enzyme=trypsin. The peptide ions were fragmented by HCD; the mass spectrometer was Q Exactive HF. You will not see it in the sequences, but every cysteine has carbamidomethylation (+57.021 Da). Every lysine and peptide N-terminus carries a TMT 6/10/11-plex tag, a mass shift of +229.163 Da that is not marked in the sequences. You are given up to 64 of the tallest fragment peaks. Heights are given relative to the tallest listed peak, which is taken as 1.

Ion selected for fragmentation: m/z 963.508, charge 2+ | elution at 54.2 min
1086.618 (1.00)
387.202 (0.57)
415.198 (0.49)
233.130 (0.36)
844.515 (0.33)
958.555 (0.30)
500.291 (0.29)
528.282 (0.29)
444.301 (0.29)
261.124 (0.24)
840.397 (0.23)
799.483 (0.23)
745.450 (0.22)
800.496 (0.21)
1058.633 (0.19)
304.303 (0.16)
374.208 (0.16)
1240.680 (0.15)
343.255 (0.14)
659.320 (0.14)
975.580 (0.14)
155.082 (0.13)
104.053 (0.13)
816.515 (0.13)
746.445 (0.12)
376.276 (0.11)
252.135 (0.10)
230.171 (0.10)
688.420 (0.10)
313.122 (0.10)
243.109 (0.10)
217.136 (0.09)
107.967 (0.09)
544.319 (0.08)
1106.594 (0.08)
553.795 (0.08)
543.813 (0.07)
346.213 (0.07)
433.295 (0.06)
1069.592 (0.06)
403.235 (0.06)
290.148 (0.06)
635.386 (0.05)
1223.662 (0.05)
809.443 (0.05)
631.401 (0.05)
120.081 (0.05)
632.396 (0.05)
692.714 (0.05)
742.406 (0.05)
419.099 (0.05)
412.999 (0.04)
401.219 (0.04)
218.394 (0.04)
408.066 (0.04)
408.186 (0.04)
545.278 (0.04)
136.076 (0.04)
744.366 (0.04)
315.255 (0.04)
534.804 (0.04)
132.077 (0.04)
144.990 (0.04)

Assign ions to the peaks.
313.122 = y2; 840.397 = y7; 343.255 = b1; 444.301 = b2; 688.420 = b4; 745.450 = b5; 844.515 = b6; 958.555 = b7; 1086.618 = b8; 1240.680 = b10; 1069.592 = b8-NH3; 1223.662 = b10-NH3; 315.255 = a1; 816.515 = a6; 252.135 = internal-PGP; 374.208 = internal-PYI; 401.219 = internal-PFGV; 415.198 = internal-PGPY; 528.282 = internal-PGPYI; 659.320 = internal-PGPYIM; 104.053 = imm. M; 120.081 = imm. F; 136.076 = imm. Y; 230.171 = tag ion

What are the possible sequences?
ITPFGVNQPGPYIMY, near certain, 99%

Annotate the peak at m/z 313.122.
The peak at m/z 313.122 is y2: the last 2 residues (MY), charge 1+.

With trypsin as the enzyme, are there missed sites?
Missed cleavages: none.

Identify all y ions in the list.
y2 and y7.

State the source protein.
T-cell immunomodulatory protein (Itfg1, Q8R4E1), residues 455 to 469.